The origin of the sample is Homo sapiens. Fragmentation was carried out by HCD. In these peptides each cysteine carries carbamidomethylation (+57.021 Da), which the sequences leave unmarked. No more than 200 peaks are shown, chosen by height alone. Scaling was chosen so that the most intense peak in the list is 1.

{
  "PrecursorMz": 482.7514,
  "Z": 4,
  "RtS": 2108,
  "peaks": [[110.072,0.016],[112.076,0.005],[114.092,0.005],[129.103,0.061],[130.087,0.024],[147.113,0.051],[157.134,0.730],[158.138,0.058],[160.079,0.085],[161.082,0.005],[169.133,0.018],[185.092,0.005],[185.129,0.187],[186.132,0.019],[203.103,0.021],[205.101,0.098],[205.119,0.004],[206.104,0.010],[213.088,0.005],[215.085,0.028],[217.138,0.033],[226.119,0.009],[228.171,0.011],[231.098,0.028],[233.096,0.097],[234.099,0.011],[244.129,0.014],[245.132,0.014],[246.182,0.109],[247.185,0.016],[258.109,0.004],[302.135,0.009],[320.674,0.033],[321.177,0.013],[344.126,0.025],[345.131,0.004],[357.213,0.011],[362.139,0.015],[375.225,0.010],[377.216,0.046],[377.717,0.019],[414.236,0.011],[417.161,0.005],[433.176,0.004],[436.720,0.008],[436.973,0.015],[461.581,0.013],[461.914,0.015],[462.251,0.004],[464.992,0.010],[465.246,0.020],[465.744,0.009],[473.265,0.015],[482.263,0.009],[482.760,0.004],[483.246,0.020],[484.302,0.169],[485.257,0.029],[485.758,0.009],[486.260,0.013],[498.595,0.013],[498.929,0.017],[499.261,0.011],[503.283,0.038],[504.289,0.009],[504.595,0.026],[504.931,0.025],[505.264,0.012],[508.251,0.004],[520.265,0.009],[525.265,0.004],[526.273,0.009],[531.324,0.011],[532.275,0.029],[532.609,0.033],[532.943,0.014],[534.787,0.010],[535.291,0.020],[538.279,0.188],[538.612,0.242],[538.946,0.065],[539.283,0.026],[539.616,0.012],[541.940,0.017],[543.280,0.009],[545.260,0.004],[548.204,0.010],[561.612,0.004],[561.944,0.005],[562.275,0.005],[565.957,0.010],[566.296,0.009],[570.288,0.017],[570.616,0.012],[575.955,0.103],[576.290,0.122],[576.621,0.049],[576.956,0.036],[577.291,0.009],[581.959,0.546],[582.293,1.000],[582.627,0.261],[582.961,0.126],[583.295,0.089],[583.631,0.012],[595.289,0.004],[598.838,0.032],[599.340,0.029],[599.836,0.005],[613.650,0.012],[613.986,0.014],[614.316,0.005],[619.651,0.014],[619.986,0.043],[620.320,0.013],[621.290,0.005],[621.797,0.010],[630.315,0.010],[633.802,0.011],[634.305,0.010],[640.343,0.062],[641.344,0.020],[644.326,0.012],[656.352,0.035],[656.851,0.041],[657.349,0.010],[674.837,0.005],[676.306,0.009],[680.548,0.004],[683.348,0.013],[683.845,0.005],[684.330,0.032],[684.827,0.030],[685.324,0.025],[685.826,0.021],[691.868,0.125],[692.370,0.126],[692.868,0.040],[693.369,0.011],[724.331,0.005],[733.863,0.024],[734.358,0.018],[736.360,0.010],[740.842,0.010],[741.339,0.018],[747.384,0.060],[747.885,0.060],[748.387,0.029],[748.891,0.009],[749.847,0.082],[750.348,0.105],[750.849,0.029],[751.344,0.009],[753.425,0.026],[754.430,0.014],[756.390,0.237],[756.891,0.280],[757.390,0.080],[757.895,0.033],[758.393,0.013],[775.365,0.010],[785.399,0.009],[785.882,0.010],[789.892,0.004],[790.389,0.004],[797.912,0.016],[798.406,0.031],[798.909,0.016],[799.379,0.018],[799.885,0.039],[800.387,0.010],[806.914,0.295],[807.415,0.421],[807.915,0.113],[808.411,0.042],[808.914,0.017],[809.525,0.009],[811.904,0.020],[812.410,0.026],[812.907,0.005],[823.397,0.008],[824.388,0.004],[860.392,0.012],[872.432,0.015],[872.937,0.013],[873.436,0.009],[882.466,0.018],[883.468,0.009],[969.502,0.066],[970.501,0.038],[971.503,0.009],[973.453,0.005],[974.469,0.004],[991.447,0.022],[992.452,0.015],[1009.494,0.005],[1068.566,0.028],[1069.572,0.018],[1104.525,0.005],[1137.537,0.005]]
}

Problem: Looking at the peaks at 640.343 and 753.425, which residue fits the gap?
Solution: The gap is 113.082, which matches leucine or isoleucine (L/I), residue mass 113.084.

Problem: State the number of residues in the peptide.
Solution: Residues: 17.

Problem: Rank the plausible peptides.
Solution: AIMTEADKVSELHQEVK
Posterior probability: 99%

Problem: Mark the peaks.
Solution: 147.113 y1, 246.182 y2, 375.225 y3, 503.283 y4, 640.343 y5, 320.674 y5++, 753.425 y6, 377.216 y6++, 882.466 y7, 969.502 y8, 485.257 y8++, 1068.566 y9, 534.787 y9++, 598.838 y10++, 656.352 y11++, 691.868 y12++, 461.581 y12+++, 756.390 y13++, 504.595 y13+++, 806.914 y14++, 538.279 y14+++, 872.432 y15++, 581.959 y15+++, 436.720 y15++++, 619.651 y16+++, 464.992 y16++++, 185.129 b2, 561.612 b15+++, 129.103 y1-H2O, 130.087 y1-NH3, 228.171 y2-H2O, 357.213 y3-H2O, 526.273 y9-NH3++, 683.348 y12-NH3++, 747.384 y13-H2O++, 797.912 y14-H2O++, 798.406 y14-NH3++, 157.134 a2, 203.103 internal TE-CO, 205.101 internal MT-CO, 213.088 internal TE-H2O, 215.085 internal MT-H2O, 217.138 internal IM-CO, 231.098 internal TE, 233.096 internal MT, 244.129 internal DK, 245.132 internal IM, 258.109 internal QE, 302.135 internal TEA, 344.126 internal MTE-H2O, 362.139 internal MTE, 414.236 internal ADKV, 417.161 internal TEAD, 433.176 internal MTEA, 508.251 internal ELHQ, 110.072 H immonium, 158.138 a2 iso1, 186.132 b2 iso1, 206.104 internal MT-CO iso1, 234.099 internal MT iso1, 247.185 y2 iso1, 321.177 y5++ iso1, 345.131 internal MTE-H2O iso1, 377.717 y6++ iso1, 436.973 y15++++ iso1, 461.914 y12+++ iso1, 462.251 y12+++ iso2, 465.246 y16++++ iso1, 485.758 y8++ iso1, 504.289 y4 iso1, 504.931 y13+++ iso1, 505.264 y13+++ iso2, 538.612 y14+++ iso1, 538.946 y14+++ iso2, 539.283 y14+++ iso3, 561.944 b15+++ iso1, 562.275 b15+++ iso2, 582.293 y15+++ iso1, 582.627 y15+++ iso2, 582.961 y15+++ iso3, 599.340 y10++ iso1, 641.344 y5 iso1, 656.851 y11++ iso1, 657.349 y11++ iso2, 683.845 y12-NH3++ iso1, 692.370 y12++ iso1, 692.868 y12++ iso2, 693.369 y12++ iso3, 747.885 y13-H2O++ iso1, 748.387 y13-H2O++ iso2, 748.891 y13-H2O++ iso3, 754.430 y6 iso1, 756.891 y13++ iso1, 757.390 y13++ iso2, 757.895 y13++ iso3, 798.909 y14-NH3++ iso1, 807.415 y14++ iso1, 807.915 y14++ iso2, 808.411 y14++ iso3, 872.937 y15++ iso1, 873.436 y15++ iso2, 883.468 y7 iso1, 970.501 y8 iso1, 971.503 y8 iso2, 1069.572 y9 iso1